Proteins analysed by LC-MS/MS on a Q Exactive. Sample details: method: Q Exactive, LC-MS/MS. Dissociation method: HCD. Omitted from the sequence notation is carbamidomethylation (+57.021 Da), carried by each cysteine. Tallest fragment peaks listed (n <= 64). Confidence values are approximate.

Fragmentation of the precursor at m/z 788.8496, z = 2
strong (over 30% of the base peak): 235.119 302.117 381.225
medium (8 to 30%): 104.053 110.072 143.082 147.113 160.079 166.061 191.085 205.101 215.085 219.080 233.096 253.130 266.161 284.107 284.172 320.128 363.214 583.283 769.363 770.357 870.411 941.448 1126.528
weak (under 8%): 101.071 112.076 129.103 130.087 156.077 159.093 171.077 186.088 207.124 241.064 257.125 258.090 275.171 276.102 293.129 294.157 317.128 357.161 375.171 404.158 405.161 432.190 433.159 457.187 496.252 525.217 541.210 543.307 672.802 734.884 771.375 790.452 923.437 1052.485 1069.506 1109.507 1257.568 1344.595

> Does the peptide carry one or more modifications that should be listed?
No, none.

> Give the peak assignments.
147.113 = y1+ +K; 284.172 = y2+ +H; 381.225 = y3+ +P; 496.252 = y4+ +D; 583.283 = y5+ +S; 769.363 = y6+ +W; 870.411 = y7+ +T; 941.448 = y8+ +A; 1069.506 = y9+ +Q; 1126.528 = y10+ +G; 1257.568 = y11+ +M; 1344.595 = y12+ +S; 672.802 = y12++; 233.096 = b2+ +MT; 320.128 = b3+ +S; 129.103 = y1-H2O+; 130.087 = y1-NH3+; 266.161 = y2-H2O+; 363.214 = y3-H2O+; 923.437 = y8-H2O+; 1052.485 = y9-NH3+; 1109.507 = y10-NH3+; 215.085 = b2-H2O+; 302.117 = b3-H2O+; 433.159 = b4-H2O+; 205.101 = a2+; 186.088 = GQ internal; 191.085 = SM-CO internal; 207.124 = PH-CO internal; 219.080 = SM internal; 235.119 = PH internal; 257.125 = GQA internal; 258.090 = SMG-H2O internal; 276.102 = SMG internal; 317.128 = MGQ internal; 404.158 = SMGQ internal; 101.071 = Imm-Q; 104.053 = Imm-M; 110.072 = Imm-H; 159.093 = Imm-W

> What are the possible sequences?
MTSMGQATWSDPHK, probability 0.99

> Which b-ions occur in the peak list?
b2 and b3.

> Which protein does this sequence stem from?
L-xylulose reductase (DCXR, Q7Z4W1), residues 183 to 196.